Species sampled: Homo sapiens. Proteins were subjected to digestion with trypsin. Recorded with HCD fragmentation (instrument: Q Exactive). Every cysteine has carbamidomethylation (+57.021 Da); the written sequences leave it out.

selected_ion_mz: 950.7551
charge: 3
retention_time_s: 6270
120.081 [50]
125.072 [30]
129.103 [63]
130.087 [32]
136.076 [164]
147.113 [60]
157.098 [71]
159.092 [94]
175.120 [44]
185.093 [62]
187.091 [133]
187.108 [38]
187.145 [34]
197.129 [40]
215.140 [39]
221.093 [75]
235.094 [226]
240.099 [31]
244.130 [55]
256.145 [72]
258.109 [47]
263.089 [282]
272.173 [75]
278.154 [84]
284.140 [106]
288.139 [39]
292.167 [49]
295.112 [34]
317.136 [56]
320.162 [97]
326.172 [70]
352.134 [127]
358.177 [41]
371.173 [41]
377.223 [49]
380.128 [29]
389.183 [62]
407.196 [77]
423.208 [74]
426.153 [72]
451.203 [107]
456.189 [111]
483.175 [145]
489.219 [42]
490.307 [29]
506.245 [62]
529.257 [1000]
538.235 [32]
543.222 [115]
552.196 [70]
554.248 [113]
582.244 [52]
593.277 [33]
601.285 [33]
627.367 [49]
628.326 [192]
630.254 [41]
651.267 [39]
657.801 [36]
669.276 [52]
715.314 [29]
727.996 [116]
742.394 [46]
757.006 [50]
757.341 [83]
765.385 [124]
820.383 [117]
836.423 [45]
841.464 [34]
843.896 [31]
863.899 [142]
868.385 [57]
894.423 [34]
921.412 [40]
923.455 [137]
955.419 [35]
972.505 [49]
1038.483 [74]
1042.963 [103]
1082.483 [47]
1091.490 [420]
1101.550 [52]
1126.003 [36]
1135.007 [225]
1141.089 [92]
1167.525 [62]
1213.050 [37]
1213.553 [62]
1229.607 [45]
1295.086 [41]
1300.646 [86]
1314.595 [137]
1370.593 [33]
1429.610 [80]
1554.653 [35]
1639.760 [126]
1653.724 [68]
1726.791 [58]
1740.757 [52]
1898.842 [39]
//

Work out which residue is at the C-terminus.
Arginine, written R.

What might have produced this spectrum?
MMYGVSPWGDSPIDFEDSAHVPCPR
Confidence: very high, 99%
Not ruled out: none

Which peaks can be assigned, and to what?
175.120: y_1
272.173: y_2
529.257: y_4
628.326: y_5
765.385: y_6
836.423: y_7
923.455: y_8
1038.483: y_9
1167.525: y_10
1314.595: y_11
657.801: y_11^2
1429.610: y_12
715.314: y_12^2
1639.760: y_14
820.383: y_14^2
1726.791: y_15
863.899: y_15^2
921.412: y_16^2
1898.842: y_17
1042.963: y_18^2
1091.490: y_19^2
1135.007: y_20^2
1213.050: y_22^2
263.089: b_2
426.153: b_3
483.175: b_4
582.244: b_5
669.276: b_6
1082.483: y_19-H2O^2
1126.003: y_20-H2O^2
651.267: b_6-H2O
235.094: a_2
554.248: a_5
129.103: int. GV-CO
157.098: int. GV
185.093: int. SP
187.108: int. VS
197.129: int. VP
221.093: int. YG
244.130: int. GVS
256.145: int. PW-CO
284.140: int. PW
295.112: int. MY
320.162: int. YGV
326.172: int. PID
352.134: int. MYG
371.173: int. SPW
407.196: int. YGVS
451.203: int. MYGV
456.189: int. PWGD
543.222: int. PWGDS
120.081: F immonium
136.076: Y immonium
159.092: W immonium
1213.553: y_22^2 13C

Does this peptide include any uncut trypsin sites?
Missed cleavages: none.